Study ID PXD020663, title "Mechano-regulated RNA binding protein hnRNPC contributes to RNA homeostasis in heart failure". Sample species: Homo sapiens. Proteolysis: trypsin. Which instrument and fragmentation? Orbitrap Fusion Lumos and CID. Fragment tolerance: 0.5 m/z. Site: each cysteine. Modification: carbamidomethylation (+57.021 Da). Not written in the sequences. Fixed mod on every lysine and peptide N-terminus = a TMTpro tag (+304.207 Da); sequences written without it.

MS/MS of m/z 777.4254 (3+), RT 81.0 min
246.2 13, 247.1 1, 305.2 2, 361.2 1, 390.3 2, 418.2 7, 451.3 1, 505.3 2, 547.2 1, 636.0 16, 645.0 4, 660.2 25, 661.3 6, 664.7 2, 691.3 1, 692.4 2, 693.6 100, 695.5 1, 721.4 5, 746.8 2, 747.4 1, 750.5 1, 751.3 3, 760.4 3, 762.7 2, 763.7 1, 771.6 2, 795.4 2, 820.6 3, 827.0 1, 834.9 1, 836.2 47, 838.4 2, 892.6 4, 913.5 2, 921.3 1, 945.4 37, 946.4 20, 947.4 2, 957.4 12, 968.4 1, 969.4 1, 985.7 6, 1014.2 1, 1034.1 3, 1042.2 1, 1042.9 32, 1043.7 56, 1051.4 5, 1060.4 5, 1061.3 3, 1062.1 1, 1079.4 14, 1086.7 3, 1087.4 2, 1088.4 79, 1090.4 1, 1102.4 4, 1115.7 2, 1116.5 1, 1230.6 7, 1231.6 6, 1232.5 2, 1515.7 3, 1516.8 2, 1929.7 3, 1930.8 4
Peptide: ISWFKN[+0.9840]GLDLGEDAR (highly likely)
Error: -0.8 ppm
Bonds covered: 10 of 14
From protein: Myosin-binding protein C, cardiac-type (MYBPC3, Q14896)
Species: Homo sapiens
Observed mass: 2329.254 Da
Residues the ladder does not order: G7-D9, G11-E12, A14-R15
Assigned peaks:
- y2, 246.2
- y5, 547.2
- y6, 660.2
- y9, 945.4
- y10, 1060.4
- y11^2, 746.8
- y12^2, 820.6
- y14^2, 957.4
- b1, 418.2
- b2, 505.3
- b3, 691.3
- b4, 838.4
- b5^2, 636.0
- b6^2, 693.6
- b9^2, 836.2
- b10^2, 892.6
- b12^2, 985.7
- b13^2, 1042.9
- b13-H2O^2, 1034.1
- a1, 390.3
- prec-H2O^3, 771.6
- y6 13C, 661.3
- y9 13C, 946.4
- y10 13C, 1061.3